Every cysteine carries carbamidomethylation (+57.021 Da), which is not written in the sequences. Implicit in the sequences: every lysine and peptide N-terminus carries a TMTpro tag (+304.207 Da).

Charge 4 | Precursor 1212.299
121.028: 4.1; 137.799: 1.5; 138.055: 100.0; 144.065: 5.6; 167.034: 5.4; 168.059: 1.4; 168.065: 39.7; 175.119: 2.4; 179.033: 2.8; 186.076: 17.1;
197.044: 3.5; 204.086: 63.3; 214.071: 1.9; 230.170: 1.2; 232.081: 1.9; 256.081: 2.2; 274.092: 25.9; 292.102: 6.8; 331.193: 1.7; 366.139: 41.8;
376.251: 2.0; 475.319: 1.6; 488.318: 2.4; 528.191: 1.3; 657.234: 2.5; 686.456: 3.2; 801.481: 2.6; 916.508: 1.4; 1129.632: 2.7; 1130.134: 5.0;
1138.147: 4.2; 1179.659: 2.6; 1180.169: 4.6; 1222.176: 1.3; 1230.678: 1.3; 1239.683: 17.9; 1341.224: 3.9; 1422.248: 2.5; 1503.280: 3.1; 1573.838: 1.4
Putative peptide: AVN[Glycan:HexNAc5Hex6NeuAc2]ITSENLIDDVVSLIR selected as M+1
Match confidence: probable, 90%
Chemical formula: C191[13C]7H331N31[15N]2O104; Monoisotopic mass: 4844.1802 Da; Matched intensity: 89%; Protein match: Complement component C9 (C9, P02748); Protein positions: 413-430; Observed mass: 4845.167 Da (M+1 peak); Stretches of unproven order: N3-I4, T5-I10, S15-I17
Peak identities:
121.028: 4.1 ?; 137.799: 1.5 ?; 138.055: 100.0 HexNAc fragment oxonium; 144.065: 5.6 HexNAc fragment oxonium; 167.034: 5.4 ?; 168.059: 1.4 ?; 168.065: 39.7 HexNAc-2H2O oxonium; 175.119: 2.4 y1; 179.033: 2.8 ?; 186.076: 17.1 HexNAc-H2O oxonium;
197.044: 3.5 ?; 204.086: 63.3 HexNAc oxonium; 214.071: 1.9 ?; 230.170: 1.2 ?; 232.081: 1.9 ?; 256.081: 2.2 ?; 274.092: 25.9 NeuAc-H2O oxonium; 292.102: 6.8 NeuAc oxonium; 331.193: 1.7 ?; 366.139: 41.8 HexHexNAc oxonium;
376.251: 2.0 b1; 475.319: 1.6 b2; 488.318: 2.4 y4; 528.191: 1.3 Hex2HexNAc oxonium; 657.234: 2.5 HexHexNAcNeuAc oxonium; 686.456: 3.2 y6; 801.481: 2.6 y7; 916.508: 1.4 y8; 1129.632: 2.7 ?; 1130.134: 5.0 ?;
1138.147: 4.2 Y0^2+; 1179.659: 2.6 ?; 1180.169: 4.6 ?; 1222.176: 1.3 ?; 1230.678: 1.3 ?; 1239.683: 17.9 y11-17; 1341.224: 3.9 Y2^2+; 1422.248: 2.5 Y3^2+; 1503.280: 3.1 Y4^2+; 1573.838: 1.4 y14

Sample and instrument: The sample was taken from Homo sapiens. The enzyme used for digestion was trypsin. Instrument and fragmentation method: Orbitrap Exploris 480, HCD.